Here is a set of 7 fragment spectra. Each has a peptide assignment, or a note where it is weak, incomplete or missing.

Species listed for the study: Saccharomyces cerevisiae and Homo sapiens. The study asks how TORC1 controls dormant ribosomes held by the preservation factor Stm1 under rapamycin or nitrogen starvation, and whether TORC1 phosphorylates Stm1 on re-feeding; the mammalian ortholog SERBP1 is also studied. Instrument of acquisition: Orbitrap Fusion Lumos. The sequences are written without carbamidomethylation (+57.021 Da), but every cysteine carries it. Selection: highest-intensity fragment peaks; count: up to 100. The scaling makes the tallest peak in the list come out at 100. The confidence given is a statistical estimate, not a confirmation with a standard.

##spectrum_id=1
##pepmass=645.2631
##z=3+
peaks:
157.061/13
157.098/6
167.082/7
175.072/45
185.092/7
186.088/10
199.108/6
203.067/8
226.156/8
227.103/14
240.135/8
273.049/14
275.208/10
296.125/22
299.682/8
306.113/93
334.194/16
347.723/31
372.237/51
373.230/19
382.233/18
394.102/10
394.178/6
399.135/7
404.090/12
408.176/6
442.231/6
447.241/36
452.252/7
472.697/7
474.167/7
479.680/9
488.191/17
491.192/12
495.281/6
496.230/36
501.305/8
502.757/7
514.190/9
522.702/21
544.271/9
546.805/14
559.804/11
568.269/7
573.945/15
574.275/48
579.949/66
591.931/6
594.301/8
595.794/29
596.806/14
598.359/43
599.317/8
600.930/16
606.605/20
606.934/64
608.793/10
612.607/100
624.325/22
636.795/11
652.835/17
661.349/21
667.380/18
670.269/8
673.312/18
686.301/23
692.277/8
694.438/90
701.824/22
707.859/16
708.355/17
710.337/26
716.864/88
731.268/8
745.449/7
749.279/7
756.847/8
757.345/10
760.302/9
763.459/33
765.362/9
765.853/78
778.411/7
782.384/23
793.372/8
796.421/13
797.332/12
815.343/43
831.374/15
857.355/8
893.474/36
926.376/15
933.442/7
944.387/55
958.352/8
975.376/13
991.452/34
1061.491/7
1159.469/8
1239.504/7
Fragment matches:
  273.049 y2 +S[+79.9663]S
  404.090 y3 +M
  372.237 b3 +SKR
  694.438 b6 +PPK
  347.723 b6(2+)
  544.271 b9(2+) +S[+79.9663]PE
  608.793 b10(2+) +E
  673.312 b11(2+) +E
  701.824 b12(2+) +G
  765.853 b13(2+) +Q
  831.374 b14(2+) +M
  175.072 y2-H3PO4
  306.113 y3-H3PO4
  491.192 y5-H3PO4
  749.279 y7-H3PO4
  975.376 y9-H3PO4
  199.108 b2-NH3
  763.459 b7-H3PO4
  382.233 b7-H3PO4(2+)
  495.281 b9-H3PO4(2+)
  559.804 b10-H3PO4(2+)
  624.325 b11-H3PO4(2+)
  652.835 b12-H3PO4(2+)
  716.864 b13-H3PO4(2+)
  756.847 b13-H2O(2+)
  757.345 b13-NH3(2+)
  782.384 b14-H3PO4(2+)
  612.607 precursor-H3PO4(3+)
  186.088 internal GQ
  226.156 internal PK
  227.103 internal PE
  394.102 internal S[+79.9663]PE
  670.269 internal PEEEGQ
Assignment: SKRPPKS[+79.9663]PEEEGQMS[+79.9663]S
Certainty: 75%
Also possible: SKRPPKS[+79.9663]PEEEGQMSS[+79.9663] 25%
Localization is not certain.

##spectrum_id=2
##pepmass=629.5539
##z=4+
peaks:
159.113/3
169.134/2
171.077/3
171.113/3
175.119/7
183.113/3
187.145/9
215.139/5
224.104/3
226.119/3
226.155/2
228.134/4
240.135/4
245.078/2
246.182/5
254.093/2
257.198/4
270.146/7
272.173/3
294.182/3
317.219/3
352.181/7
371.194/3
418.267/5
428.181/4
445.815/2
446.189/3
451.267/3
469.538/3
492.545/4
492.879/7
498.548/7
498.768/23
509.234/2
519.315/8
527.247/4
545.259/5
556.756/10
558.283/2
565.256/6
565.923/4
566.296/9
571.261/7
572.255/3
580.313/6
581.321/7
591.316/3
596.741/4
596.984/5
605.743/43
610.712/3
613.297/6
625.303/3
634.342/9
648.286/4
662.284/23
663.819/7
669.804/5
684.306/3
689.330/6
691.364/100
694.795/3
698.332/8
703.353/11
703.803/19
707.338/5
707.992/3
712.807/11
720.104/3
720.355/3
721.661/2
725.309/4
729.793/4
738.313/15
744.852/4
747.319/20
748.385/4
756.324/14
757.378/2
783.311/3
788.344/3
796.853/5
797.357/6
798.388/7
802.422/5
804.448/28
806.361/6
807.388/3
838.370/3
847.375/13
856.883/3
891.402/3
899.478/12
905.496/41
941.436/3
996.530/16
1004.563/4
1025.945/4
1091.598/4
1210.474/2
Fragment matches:
  246.182 y2 +VK
  317.219 y3 +A
  159.113 y3(2+)
  418.267 y4 +T
  519.315 y5 +T
  634.342 y6 +D
  691.364 y7 +G
  804.448 y8 +L
  905.496 y9 +T
  1004.563 y10 +V
  1091.598 y11 +S
  257.198 b2 +KK
  1210.474 b11
  605.743 b11(2+)
  662.284 b12(2+) +I
  712.807 b13(2+) +T
  756.324 b14(2+) +S
  571.261 b16(3+) +VT
  941.436 b18(2+) +LG
  556.756 b11-H3PO4(2+)
  596.741 b11-H2O(2+)
  613.297 b12-H3PO4(2+)
  663.819 b13-H3PO4(2+)
  703.803 b13-H2O(2+)
  707.338 b14-H3PO4(2+)
  747.319 b14-H2O(2+)
  796.853 b15-H2O(2+)
  807.388 b16-H3PO4(2+)
  847.375 b16-H2O(2+)
  625.303 precursor-NH3(4+)
  171.113 internal LG
  187.145 internal IT-CO
  215.139 internal IT
  797.357 b15-H2O(2+) 13C
Assignment: KKSSSHDS[+79.9663]GTDITSVTLGDTTAVK
Certainty: 25%
Also possible: KKS[+79.9663]SSHDSGTDITSVTLGDTTAVK 20%; KKSSS[+79.9663]HDSGTDITSVTLGDTTAVK 20%; KKSS[+79.9663]SHDSGTDITSVTLGDTTAVK 20%
Localization is not certain.

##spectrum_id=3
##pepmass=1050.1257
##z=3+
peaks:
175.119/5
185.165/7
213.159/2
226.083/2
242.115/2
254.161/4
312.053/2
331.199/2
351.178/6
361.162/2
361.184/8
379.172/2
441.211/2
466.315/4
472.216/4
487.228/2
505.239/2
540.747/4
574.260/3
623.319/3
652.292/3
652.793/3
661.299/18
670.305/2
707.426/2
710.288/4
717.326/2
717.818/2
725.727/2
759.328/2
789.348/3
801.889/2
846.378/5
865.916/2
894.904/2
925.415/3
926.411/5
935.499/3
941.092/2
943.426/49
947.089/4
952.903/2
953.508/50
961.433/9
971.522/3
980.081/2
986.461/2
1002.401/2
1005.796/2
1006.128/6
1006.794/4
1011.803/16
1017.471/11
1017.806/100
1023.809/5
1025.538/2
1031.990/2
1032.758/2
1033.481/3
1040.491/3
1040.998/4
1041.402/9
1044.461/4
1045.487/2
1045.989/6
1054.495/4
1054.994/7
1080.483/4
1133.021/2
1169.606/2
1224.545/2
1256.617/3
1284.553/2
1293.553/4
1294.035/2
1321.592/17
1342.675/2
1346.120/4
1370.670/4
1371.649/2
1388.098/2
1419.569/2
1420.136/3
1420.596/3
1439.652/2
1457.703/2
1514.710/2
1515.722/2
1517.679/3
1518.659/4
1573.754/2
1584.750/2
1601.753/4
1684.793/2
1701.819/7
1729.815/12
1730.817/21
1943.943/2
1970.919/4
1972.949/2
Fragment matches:
  175.119 y1 +R
  361.184 y3 +GE
  505.239 y5 +GS
  1041.402 y10
  1419.569 y14
  710.288 y14(2+)
  213.159 b2 +LV
  466.315 b4 +PR
  707.426 b7 +PGS
  1025.538 b11
  1169.606 b13 +GS
  1256.617 b14 +S
  1370.670 b15 +N
  1457.703 b16 +S
  1514.710 b17 +G
  1601.753 b18 +S
  1729.815 b19 +Q
  1970.919 b22 +PGS
  1054.495 b23(2+) +H
  487.228 y5-H2O
  574.260 y6-H3PO4
  789.348 y8-H3PO4
  846.378 y9-H3PO4
  943.426 y10-H3PO4
  472.216 y10-H3PO4(2+)
  1080.483 y11-H3PO4
  540.747 y11-H3PO4(2+)
  1224.545 y13-H3PO4
  1321.592 y14-H3PO4
  661.299 y14-H3PO4(2+)
  1045.487 b23-H2O(2+)
  1045.989 b23-NH3(2+)
  185.165 a2
  1342.675 a15
  1573.754 a18
  1701.819 a19
  1017.471 precursor-H3PO4(3+)
  1044.461 precursor-NH3(3+)
  242.115 internal PGS
  379.172 internal PGSH
  1054.994 b23(2+) 13C
  1420.596 y14 13C
  1515.722 b17 13C
  1730.817 b19 13C
Assignment: LVPRPGSGSSSGSSNSGSQPGSHPGSQS[+79.9663]GSGER
Certainty: 60%
Also possible: LVPRPGSGSSSGSSNSGSQPGSHPGSQSGS[+79.9663]GER 25%; LVPRPGSGSSSGSSNSGSQPGSHPGS[+79.9663]QSGSGER 15%
Localization is not certain.

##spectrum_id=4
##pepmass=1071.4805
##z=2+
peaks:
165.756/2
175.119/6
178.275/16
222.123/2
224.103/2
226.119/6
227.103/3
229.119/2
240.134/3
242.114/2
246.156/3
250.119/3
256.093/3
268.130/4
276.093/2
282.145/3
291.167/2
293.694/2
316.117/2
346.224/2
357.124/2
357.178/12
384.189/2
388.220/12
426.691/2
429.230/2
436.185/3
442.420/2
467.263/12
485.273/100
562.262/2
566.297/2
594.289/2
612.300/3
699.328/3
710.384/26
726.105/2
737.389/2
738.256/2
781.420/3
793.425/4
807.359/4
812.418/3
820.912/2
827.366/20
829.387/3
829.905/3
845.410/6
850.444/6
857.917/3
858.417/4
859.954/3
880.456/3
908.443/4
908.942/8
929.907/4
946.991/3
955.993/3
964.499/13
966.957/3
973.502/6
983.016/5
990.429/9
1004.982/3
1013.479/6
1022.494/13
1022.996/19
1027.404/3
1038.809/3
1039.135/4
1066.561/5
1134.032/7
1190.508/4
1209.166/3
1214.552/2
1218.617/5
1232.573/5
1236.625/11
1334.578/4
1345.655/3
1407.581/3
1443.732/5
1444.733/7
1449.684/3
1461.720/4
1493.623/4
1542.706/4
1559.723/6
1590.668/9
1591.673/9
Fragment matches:
  291.167 y3 +SGK
  388.220 y4 +P
  485.273 y5 +P
  710.384 y7 +PQ
  229.119 b2 +LD
  612.300 b6
  699.328 b7 +S
  812.418 b8 +L
  467.263 y5-H2O
  793.425 y8-H3PO4
  880.456 y9-H3PO4
  1232.573 y12-H3PO4
  1345.655 y13-H3PO4
  857.917 y17-H3PO4(2+)
  908.443 y18-H3PO4(2+)
  594.289 b6-H2O
  1066.561 b11-H3PO4
  1559.723 b15-H3PO4
  1022.494 precursor-H3PO4(2+)
  224.103 internal PSG-H2O
  226.119 internal PQ
  242.114 internal PSG
  282.145 internal PPS
  384.189 internal TGPQ
  858.417 y17-H3PO4(2+) 13C
  908.942 y18-H3PO4(2+) 13C
  1022.996 precursor-H3PO4(2+) 13C
Assignment: LDTGPQSLS[+79.9663]GKST[+79.9663]PQPPSGK
Certainty: 80%
Also possible: LDTGPQSLS[+79.9663]GKS[+79.9663]TPQPPSGK 15%
Localization is not certain.

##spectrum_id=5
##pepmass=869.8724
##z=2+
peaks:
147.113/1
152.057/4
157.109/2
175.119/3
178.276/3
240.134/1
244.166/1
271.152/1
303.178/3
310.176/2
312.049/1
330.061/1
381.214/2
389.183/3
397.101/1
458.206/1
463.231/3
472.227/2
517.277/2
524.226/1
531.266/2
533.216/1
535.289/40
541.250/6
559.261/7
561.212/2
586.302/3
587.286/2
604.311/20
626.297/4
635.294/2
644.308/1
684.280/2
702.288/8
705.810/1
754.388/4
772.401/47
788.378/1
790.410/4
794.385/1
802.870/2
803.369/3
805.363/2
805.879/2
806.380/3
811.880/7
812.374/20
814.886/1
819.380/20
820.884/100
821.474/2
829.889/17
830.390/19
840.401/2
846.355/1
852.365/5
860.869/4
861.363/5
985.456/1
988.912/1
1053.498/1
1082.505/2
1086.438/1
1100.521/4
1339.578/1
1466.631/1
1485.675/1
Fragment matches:
  175.119 y1 +R
  303.178 y2 +Q
  635.294 y5 +SMN
  819.380 y7 +PS
  271.152 b2 +RN
  472.227 b4 +SN
  559.261 b5 +S
  157.109 y1-H2O
  985.456 y9-H3PO4
  533.216 y9-H2O(2+)
  1082.505 y10-H3PO4
  541.250 b5-H2O
  1086.438 b10-H2O
  531.266 a5
  820.884 precursor-H3PO4(2+)
  860.869 precursor-H2O(2+)
  861.363 precursor-NH3(2+)
Assignment: RNSNSPPS[+79.9663]PSSMNQR
Certainty: 65%
Also possible: RNSNS[+79.9663]PPSPSSMNQR 30%
Localization is not certain.

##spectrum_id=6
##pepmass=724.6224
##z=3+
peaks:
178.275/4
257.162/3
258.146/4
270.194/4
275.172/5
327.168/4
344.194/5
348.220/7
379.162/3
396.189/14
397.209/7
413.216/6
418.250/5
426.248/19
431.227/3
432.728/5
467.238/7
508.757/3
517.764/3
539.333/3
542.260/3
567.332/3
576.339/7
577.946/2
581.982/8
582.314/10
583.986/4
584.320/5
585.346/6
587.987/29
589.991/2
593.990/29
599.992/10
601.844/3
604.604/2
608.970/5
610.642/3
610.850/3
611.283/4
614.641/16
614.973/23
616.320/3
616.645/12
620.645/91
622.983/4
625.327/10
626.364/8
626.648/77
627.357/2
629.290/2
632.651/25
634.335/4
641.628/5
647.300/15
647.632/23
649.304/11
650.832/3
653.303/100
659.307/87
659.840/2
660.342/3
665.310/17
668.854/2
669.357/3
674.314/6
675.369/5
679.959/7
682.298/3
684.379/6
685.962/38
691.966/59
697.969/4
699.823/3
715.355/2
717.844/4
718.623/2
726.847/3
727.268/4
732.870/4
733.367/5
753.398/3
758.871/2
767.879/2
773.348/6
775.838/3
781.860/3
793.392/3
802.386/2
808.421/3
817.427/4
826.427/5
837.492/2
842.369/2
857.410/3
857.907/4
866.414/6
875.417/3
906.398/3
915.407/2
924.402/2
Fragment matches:
  275.172 y2 +QK
  270.194 b2 +RL
  397.209 b6(2+)
  432.728 b7(2+) +A
  257.162 y2-H2O
  258.146 y2-NH3
  344.194 y3-H3PO4
  431.227 y4-H3PO4
  647.300 y6-H3PO4
  727.268 y6-H2O
  775.838 y13-H3PO4(2+)
  426.248 b4-H3PO4
  539.333 b5-H3PO4
  348.220 b6-H3PO4(2+)
  467.238 b8-H3PO4(2+)
  517.764 b9-H3PO4(2+)
  665.310 b11-H3PO4(2+)
  773.348 b13-H3PO4(2+)
  691.966 precursor-H3PO4(3+)
  718.623 precursor-H2O(3+)
Assignment: RLSS[+79.9663]LRAS[+79.9663]TS[+79.9663]KSESS[+79.9663]QK
Certainty: 25%
Also possible: RLSS[+79.9663]LRAS[+79.9663]TSKS[+79.9663]ESS[+79.9663]QK 10%; RLS[+79.9663]SLRAS[+79.9663]TS[+79.9663]KSESS[+79.9663]QK 10%; RLSS[+79.9663]LRAS[+79.9663]TS[+79.9663]KSES[+79.9663]SQK 5%; something else 50%
Localization is not certain.

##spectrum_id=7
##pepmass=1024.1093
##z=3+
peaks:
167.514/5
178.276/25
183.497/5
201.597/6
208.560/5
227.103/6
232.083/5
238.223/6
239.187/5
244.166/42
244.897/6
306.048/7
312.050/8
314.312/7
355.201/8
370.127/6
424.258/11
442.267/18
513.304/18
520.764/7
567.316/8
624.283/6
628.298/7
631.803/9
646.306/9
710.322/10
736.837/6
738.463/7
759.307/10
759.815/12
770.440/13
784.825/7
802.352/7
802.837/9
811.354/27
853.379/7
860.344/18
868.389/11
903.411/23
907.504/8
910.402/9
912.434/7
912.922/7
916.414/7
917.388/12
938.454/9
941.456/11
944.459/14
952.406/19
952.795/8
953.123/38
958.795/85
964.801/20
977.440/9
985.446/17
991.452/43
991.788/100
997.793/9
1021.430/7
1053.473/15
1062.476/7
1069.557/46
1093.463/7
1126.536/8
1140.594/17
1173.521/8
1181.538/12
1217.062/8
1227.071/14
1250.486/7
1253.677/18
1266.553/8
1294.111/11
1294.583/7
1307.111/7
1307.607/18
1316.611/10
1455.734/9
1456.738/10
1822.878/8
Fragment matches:
  244.166 y2 +PK
  442.267 y4 +PT
  513.304 y5 +A
  770.440 y7 +KE
  1069.557 y10 +PSD
  1140.594 y11 +A
  1253.677 y12 +L
  1455.734 y14 +SD
  424.258 y4-H2O
  1266.553 y24-H3PO4(2+)
  567.316 b5-H2O
  941.456 b9-H3PO4
  1021.430 b9-H2O
  759.307 b13-H3PO4(2+)
  860.344 b15-H3PO4(2+)
  952.406 b17-H3PO4(2+)
  991.452 precursor-H3PO4(3+)
  628.298 internal PSDKEA
  759.815 b13-H3PO4(2+) 13C
  991.788 precursor-H3PO4(3+) 13C
  1456.738 y14 13C
Assignment: RQRGSETGS[+79.9663]ET[+79.9663]HESDLAPSDKEAPTPK
Certainty: 45%
Also possible: RQRGS[+79.9663]ET[+79.9663]GSETHESDLAPSDKEAPTPK 15%; RQRGS[+79.9663]ETGSET[+79.9663]HESDLAPSDKEAPTPK 10%; RQRGS[+79.9663]ETGS[+79.9663]ETHESDLAPSDKEAPTPK 5%; something else 25%
Localization is not certain.